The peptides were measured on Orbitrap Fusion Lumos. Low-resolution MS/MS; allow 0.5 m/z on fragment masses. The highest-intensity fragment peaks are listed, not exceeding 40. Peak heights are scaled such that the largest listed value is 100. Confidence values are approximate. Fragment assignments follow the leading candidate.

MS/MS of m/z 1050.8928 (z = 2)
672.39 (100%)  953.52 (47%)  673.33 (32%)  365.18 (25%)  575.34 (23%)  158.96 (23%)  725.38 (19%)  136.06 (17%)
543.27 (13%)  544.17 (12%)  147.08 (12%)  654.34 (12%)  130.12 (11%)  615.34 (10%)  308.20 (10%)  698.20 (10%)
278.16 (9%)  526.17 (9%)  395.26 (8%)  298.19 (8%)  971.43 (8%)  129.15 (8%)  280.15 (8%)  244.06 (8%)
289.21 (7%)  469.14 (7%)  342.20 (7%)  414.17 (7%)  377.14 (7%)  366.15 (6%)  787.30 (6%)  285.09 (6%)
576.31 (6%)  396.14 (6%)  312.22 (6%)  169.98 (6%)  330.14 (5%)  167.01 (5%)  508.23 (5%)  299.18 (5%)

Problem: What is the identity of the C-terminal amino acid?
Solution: Lysine (K).

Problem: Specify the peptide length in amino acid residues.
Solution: A total of 17 residues.

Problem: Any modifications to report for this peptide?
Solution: Yes. On the peptide: phosphorylation on S3.

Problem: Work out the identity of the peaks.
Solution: {"y(1)-H2O": 129.15, "y(1)-NH3": 130.12, "y(1)": 147.08, "y(2)": 278.16, "b(2)-NH3": 285.09, "y(3)": 365.18, "y(3) M+1": 366.15, "b(3)": 469.14, "y(5)": 575.34, "y(5) M+1": 576.31, "y(6)-H2O": 654.34, "y(6)": 672.39, "y(6) M+1": 673.33, "b(5)": 698.20, "y(7)": 787.30}

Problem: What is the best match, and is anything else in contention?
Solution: WDS[+79.9663]DNDEENEDPPISMK - high, 99%

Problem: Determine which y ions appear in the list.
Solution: y1, y2, y3, y5, y6 and y7.

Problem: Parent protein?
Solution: DmX-like protein 1 (Dmxl1, Q6PNC0), residues 1963 to 1979.

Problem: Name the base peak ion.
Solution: m/z 672.39 is assigned as y(6), that is, the last 6 residues (PPISMK), charge 1+.

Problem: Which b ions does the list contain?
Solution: b3 and b5.